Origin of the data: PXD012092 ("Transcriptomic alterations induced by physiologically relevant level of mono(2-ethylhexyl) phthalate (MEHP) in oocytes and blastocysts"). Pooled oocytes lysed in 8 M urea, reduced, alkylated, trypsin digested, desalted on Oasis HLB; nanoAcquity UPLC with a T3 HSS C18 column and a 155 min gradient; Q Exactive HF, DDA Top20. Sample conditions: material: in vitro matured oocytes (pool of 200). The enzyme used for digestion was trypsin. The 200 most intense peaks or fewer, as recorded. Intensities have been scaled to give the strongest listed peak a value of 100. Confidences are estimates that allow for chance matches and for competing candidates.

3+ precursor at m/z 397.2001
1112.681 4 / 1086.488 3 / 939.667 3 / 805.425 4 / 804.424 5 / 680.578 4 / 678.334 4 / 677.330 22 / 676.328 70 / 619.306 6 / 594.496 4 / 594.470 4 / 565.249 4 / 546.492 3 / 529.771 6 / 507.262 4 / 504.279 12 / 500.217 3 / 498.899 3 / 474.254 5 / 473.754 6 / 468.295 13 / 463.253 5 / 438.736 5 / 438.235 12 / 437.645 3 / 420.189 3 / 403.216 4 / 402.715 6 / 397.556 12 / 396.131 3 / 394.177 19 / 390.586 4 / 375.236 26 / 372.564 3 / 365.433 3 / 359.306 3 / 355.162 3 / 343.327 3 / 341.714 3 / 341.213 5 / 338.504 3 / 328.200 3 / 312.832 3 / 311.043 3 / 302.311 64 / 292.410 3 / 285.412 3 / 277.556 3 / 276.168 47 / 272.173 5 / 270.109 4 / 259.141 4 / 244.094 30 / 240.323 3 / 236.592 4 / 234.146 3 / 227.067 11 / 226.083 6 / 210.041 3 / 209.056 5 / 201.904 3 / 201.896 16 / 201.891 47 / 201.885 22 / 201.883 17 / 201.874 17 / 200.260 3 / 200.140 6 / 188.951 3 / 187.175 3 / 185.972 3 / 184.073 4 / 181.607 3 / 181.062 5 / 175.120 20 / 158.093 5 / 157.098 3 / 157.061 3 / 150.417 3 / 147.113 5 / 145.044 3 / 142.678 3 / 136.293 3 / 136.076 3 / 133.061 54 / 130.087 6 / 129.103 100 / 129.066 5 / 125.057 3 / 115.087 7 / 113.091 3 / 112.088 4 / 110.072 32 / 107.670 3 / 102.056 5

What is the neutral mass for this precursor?
First m/z − 1.00728, then × 3: 1188.578 Da.

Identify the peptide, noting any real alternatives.
DQAAKGDEVTR
Probability correct: 99%
Other contenders: none close

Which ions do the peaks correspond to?
- y1, 175.120
- y2, 276.168
- y3, 375.236
- y4, 504.279
- y5, 619.306
- y6, 676.328
- y7, 804.424
- y7^2, 402.715
- y8^2, 438.235
- y9^2, 473.754
- b2, 244.094
- y1-17, 158.093
- y2-17, 259.141
- b2-18, 226.083
- b2-17, 227.067
- internal AAKG, 328.200
- imm. E, 102.056
- imm. R-17, 112.088
- y7^2 13C, 403.216
- y8^2 13C, 438.736
- y9^2 13C, 474.254
- y6 13C, 677.330
- y6 13C2, 678.334
- y7 13C, 805.425

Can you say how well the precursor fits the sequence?
Calc. m/z 397.1984, error +4.2 ppm.